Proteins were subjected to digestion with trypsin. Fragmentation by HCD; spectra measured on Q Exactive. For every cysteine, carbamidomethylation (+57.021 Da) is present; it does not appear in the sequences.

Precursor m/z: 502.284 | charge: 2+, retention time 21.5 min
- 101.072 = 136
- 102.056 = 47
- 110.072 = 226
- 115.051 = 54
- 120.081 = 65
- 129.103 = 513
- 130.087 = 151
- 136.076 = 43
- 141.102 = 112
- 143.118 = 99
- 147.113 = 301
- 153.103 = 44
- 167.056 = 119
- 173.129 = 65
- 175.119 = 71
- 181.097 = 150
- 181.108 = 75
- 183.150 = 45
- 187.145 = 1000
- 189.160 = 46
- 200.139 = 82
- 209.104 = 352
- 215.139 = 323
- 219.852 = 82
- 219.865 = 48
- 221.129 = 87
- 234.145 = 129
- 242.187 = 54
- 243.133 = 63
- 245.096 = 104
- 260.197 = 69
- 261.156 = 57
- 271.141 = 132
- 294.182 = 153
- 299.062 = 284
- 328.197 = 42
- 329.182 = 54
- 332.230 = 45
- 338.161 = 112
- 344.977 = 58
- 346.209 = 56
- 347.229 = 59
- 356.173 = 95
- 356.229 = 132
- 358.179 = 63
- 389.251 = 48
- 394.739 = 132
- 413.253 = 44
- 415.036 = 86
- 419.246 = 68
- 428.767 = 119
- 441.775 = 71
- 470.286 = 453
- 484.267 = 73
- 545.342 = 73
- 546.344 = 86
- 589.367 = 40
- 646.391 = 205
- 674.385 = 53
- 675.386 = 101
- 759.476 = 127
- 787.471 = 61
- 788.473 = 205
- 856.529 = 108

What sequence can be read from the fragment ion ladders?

Charge 2+ and m/z 502.284 put the neutral mass of the precursor at 1002.553 Da.

Starting from water plus a proton (19.018), the y series reads from the C-terminus:
y1 147.113: +128.095 = K
y2 234.145: +87.032 = S
y3 347.229: +113.084 = L/I
y ion 589.367: +242.138 = possibly E + L/I, or K + N (order not shown)
y ion 646.391: +57.024 = G
y ion 759.476: +113.085 = L/I
y ion 856.529: +97.053 = P
Delta mass, final y ion to intact peptide (MH+): 147.03 = M(+15.99)

Series: b; read from: N-terminus; start: a proton (1.007):
b2 245.096: +244.089 = possibly D + E, or M(+15.99) + P (order not shown)
b3 358.179: +113.083 = L/I

From these steps alone: M[Oxidation]PLG{242.138}LSK. I and L are not distinguished.

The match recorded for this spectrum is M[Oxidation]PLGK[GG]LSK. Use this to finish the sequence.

Gap 242.138 -> K[GG] (242.138)
Whole peptide: calculated 1002.553 Da, measured 1002.553.

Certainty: near certain, 99%
Labelled peaks: 129.10 y1-H2O+, 130.09 y1-NH3+, 147.11 y1+, 181.10 b2-CH4SO+, 234.15 y2+, 245.10 b2+, 294.18 b3-CH4SO+, 347.23 y3+, 358.18 b3+, 428.77 y7++, 470.29 parent-CH4SO++, 589.37 y4+, 646.39 y5+, 759.48 y6+, 856.53 y7+